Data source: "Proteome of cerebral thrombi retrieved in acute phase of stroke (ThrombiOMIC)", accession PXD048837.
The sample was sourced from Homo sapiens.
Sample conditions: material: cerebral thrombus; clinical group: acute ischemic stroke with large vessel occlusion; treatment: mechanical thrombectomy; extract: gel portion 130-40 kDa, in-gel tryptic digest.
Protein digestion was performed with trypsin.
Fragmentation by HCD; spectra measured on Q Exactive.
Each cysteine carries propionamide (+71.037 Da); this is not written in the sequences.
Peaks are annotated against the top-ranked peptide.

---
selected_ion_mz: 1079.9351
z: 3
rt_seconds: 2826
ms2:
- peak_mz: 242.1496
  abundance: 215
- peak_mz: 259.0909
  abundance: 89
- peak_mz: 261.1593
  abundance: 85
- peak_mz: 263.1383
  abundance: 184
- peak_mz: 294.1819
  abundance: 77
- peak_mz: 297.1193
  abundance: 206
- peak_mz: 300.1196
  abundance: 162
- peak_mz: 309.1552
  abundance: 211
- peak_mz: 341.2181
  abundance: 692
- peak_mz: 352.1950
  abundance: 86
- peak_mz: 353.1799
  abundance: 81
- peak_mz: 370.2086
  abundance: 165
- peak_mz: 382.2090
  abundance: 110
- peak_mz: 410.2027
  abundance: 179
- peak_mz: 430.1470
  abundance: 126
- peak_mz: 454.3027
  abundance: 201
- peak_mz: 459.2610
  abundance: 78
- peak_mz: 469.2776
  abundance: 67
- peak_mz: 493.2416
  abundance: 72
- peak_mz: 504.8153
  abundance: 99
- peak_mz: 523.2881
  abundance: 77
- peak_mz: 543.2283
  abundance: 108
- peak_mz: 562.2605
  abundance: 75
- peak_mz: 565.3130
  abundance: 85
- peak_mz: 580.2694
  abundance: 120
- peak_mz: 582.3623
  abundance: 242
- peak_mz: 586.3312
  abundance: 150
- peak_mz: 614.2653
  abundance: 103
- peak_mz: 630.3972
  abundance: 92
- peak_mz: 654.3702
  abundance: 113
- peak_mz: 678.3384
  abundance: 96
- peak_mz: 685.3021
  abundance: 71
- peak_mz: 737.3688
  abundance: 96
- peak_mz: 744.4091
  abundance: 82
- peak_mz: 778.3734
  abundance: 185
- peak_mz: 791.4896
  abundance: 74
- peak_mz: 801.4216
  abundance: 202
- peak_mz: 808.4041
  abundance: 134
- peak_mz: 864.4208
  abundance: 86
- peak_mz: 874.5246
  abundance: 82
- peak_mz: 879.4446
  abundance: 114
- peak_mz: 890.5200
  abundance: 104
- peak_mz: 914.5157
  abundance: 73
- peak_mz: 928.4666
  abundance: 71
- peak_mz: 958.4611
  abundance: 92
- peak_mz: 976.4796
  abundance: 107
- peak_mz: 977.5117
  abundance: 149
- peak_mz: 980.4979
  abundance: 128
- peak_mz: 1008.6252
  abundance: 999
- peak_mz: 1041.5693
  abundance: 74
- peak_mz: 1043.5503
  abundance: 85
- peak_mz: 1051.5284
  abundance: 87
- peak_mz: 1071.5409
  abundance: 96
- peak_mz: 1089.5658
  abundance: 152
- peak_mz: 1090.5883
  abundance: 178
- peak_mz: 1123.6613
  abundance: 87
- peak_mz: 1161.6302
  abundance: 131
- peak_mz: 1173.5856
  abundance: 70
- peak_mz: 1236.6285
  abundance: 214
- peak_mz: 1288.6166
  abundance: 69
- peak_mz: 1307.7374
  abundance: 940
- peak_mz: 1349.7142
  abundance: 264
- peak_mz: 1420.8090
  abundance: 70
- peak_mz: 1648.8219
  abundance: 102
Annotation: int. PSD = 300.1196, int. PPN = 309.1552, b(3) = 341.2181, int. QIQ = 370.2086, b(4) = 454.3027, int. PTLF = 459.2610, int. PPNPS = 493.2416, y(9)++ = 504.8153, int. PPLAW = 565.3130, int. PPNPSS = 580.2694, b(5) = 582.3623, y(5) = 630.3972, y(12)++ = 654.3702, b(8) = 890.5200, y(9) = 1008.6252, y(10) = 1123.6613, b(11) = 1161.6302, y(12) = 1307.7374, y(13) = 1420.8090
Leading candidate: VIQIQPPNPSSPTPTLFLPSDPPLAWLLAK (90%)
Modified residues: none | Monoisotopic mass: 3236.7849 Da | Bonds covered: 10 of 29 | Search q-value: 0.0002 | Protein match: Polyunsaturated fatty acid lipoxygenase ALOX12 (ALOX12, P18054) | Protein positions: 315-344 | Species: Homo sapiens | Cleavage: one end was not made by the enzyme | Order not shown by the fragments: V1-Q3, P6-N8, P9-S11, P12-F17, P19-S20, P22-A25, W26-K30